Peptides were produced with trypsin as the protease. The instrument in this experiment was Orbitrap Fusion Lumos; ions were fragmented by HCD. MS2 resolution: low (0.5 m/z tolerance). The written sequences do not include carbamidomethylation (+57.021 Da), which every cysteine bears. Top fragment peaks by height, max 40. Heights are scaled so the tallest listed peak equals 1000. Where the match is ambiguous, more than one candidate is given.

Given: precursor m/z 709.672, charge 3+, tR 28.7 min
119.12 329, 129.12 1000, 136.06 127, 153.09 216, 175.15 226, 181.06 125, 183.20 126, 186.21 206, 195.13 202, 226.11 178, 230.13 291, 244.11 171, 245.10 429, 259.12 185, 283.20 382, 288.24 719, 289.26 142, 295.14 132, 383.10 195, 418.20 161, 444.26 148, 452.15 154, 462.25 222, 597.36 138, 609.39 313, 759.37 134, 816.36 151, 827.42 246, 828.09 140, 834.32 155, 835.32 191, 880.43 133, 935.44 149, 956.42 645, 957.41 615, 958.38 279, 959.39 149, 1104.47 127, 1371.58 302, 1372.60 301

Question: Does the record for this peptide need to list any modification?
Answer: Yes. To be listed: oxidation on M4.

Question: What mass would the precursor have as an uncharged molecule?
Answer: First m/z − 1.00728, then × 3: 2125.994 Da.

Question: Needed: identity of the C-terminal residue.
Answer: Arginine [R].

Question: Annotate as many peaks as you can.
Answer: y_1 = 175.15, y_2 = 288.24, y_6 = 759.37, y_12 = 1371.58, y_15^2 = 827.42, b_2 = 230.13, b_8-H2O = 835.32, y_12 isotope = 1372.60

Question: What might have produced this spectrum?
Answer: TQPM[+15.9949]PGKPAEDAENELDIR (confidence 99%)

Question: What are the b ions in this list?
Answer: b2.

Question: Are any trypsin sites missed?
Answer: None present.

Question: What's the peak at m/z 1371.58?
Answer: m/z 1371.58 represents y_12, namely the last 12 residues (PAEDAENELDIR), charge 1+.